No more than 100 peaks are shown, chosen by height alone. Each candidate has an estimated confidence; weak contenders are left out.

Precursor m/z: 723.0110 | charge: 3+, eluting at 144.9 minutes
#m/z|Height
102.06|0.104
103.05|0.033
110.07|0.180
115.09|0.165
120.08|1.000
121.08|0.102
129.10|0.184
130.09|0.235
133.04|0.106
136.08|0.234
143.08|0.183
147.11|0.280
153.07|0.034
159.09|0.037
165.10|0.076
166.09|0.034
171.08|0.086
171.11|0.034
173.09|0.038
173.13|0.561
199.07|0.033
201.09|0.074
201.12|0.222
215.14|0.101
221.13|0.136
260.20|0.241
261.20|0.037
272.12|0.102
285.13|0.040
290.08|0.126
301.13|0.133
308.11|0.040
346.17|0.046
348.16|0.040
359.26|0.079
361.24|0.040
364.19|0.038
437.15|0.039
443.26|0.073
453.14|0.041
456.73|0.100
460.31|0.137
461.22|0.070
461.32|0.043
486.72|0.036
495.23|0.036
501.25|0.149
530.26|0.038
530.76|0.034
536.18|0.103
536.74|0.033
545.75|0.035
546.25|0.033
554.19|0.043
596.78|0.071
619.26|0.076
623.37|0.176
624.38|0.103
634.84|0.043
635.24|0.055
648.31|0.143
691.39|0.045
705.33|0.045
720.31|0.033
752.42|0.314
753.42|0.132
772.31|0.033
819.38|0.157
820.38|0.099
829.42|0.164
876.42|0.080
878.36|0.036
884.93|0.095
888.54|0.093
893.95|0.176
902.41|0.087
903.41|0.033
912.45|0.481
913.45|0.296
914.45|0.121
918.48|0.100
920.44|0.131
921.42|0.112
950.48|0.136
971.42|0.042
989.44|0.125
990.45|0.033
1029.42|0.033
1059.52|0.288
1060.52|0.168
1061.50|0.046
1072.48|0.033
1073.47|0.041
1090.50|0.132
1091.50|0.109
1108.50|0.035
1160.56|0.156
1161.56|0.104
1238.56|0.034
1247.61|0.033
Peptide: SIYHFGNTSTFC(+57.02)EYTVIK, 99%
Modifications: carbamidomethylation on C12
Elemental formula: C99H143N23O30S
Monoisotopic mass: 2166.0092 Da
Precursor error: +0.9 ppm
Bonds covered: 15 of 17
Precursor neutral mass: 2166.011 Da
Ion assignments: 120.08 [imm F] | 173.13 [a2] | 912.45 [y7] | 752.42 [y6] | 913.45 [y7 iso1] | 1059.52 [y8] | 147.11 [y1] | 260.20 [y2] | 130.09 [y1-NH3] | 136.08 [imm Y] | 201.12 [b2] | 129.10 [y1-H2O] | 110.07 [imm H] | 623.37 [y5] | 1060.52 [y8 iso1] | 819.38 [b7] | 1160.56 [y9] | 648.31 [b5] | 460.31 [y4] | 301.13 [internal YH] | 753.42 [y6 iso1] | 1090.50 [b10-H2O] | 290.08 [internal C(+57.02)E] | 989.44 [b9-H2O] | 914.45 [y7 iso2] | 133.04 [imm C(cam)] | 1161.56 [y9 iso1] | 102.06 [imm E] | 624.38 [y5 iso1] | 121.08 [imm F iso1] | 456.73 [y7++] | 820.38 [b7 iso1] | 359.26 [y3] | 346.17 [b3-H2O] | 705.33 [b6] | 461.32 [y4 iso1] | 554.19 [internal C(+57.02)EYT] | 453.14 [internal C(+57.02)EY] | 308.11 [internal FC(+57.02)] | 285.13 [internal HF] | 437.15 [internal FC(+57.02)E] | 530.26 [y8++] | 364.19 [b3] | 261.20 [y2 iso1] | 495.23 [b9-H2O++] | 545.75 [b10-H2O++] | 1108.50 [b10] | 530.76 [y8++ iso1] | 546.25 [b10-H2O++ iso1] | 1247.61 [y10] | 990.45 [b9-H2O iso1]

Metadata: The origin of the sample is Homo sapiens. Experimental condition: method: Q Exactive, LC-MS/MS. The proteins underwent trypsin digestion. The method of fragmentation was HCD.